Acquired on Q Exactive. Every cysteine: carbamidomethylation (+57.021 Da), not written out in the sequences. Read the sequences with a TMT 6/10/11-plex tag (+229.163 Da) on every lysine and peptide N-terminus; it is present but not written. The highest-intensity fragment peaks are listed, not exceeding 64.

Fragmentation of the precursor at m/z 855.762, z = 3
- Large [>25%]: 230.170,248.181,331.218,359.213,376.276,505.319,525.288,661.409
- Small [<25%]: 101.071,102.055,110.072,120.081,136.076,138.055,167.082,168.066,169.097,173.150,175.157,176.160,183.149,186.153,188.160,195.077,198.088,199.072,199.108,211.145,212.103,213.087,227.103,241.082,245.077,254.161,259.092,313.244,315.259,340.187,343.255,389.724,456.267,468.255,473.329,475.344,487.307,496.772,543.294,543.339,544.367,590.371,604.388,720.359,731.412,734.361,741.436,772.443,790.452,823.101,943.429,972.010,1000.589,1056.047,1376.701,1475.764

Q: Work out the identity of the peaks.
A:
- immonium E, 102.055
- int PL-CO, 183.149
- int EP-CO, 199.108
- int PL, 211.145
- int EP, 227.103
- cleaved tag, 230.170
- int PR, 254.161
- int EPL, 340.187
- b1+, 359.213
- y1+, 376.276
- b5-H3PO4++, 389.724
- b2+, 456.267
- int PRVD, 468.255
- y2-H2O+, 487.307
- b7-H3PO4++, 496.772
- y2+, 505.319
- b3-H3PO4+, 525.288
- y3+, 604.388
- y4+, 661.409
- b11-H3PO4++, 734.361
- y5-H2O+, 772.443
- y5+, 790.452
- precursor-H3PO4+++, 823.101
- y15++, 972.010
- y7+, 1000.589
- y10+, 1376.701
- y11+, 1475.764

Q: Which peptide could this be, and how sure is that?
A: EPS(ph)PRVDVSCEPLEGVEK (99%)

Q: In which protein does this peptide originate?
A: TP53-binding protein 1 (TP53BP1, Q12888), residues 763 to 780.

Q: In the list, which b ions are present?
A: b1 and b2.

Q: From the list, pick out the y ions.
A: y1, y2, y3, y4, y5, y7, y10, y11 and y15.